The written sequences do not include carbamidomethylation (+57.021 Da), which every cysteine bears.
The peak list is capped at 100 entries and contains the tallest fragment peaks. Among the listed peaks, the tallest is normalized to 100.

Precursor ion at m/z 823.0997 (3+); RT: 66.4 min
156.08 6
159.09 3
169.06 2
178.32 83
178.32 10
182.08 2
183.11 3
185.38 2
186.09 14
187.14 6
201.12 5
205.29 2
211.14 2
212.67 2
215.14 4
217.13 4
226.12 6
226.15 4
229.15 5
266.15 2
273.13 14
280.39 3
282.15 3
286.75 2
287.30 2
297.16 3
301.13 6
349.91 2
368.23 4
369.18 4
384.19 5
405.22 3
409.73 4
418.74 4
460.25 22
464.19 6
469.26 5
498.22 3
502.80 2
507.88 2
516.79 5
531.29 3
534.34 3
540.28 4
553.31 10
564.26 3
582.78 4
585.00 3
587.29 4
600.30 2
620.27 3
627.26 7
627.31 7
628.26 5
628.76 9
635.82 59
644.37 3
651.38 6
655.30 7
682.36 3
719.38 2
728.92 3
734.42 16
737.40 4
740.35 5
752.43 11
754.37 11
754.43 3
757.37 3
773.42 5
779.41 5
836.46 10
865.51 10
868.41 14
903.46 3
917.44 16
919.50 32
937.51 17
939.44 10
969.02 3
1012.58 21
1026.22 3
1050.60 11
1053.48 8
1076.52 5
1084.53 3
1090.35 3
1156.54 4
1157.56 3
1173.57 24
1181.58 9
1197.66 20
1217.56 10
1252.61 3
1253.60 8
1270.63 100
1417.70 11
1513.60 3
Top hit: GQPKAAPSVTLFPPSSEELQANKA (confidence 95%)
PTMs: none | Precursor error: +0.7 ppm | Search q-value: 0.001 | Cleavage: one end was not made by the enzyme
Peak labels:
  169.06 b2-NH3
  186.09 b2
  187.14 int. TL-CO
  201.12 y2-NH3
  215.14 int. TL
  226.12 int. QP
  226.15 int. PK
  266.15 y5^2+
  282.15 int. PPS
  368.23 int. PKAA
  369.18 int. PPSS
  409.73 b9-H2O^2+
  418.74 b9^2+
  460.25 b10-H2O^2+
  469.26 b10^2+
  498.22 int. PPSSE
  516.79 b11-H2O^2+
  531.29 y5
  553.31 b6
  587.29 y11^2+
  627.26 int. PPSSEE
  627.31 y12-NH3^2+
  635.82 y12^2+
  644.37 y6
  719.38 b8-H2O
  737.40 b8
  773.42 y7
  836.46 b9
  903.46 b18-H2O^2+
  919.50 b10-H2O
  937.51 b10
  1050.60 b11
  1076.52 y10
  1156.54 y11-NH3
  1173.57 y11
  1197.66 b12
  1252.61 y12-H2O
  1253.60 y12-NH3
  1270.63 y12
  1417.70 y13

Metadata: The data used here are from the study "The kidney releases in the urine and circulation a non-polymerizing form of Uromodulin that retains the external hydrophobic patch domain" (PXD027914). The sample was prepared from Homo sapiens. Experimental condition: method: Orbitrap Fusion Lumos, chymotrypsin digest, EThcD. For digestion, chymotrypsin was used. Dissociation method: HCD.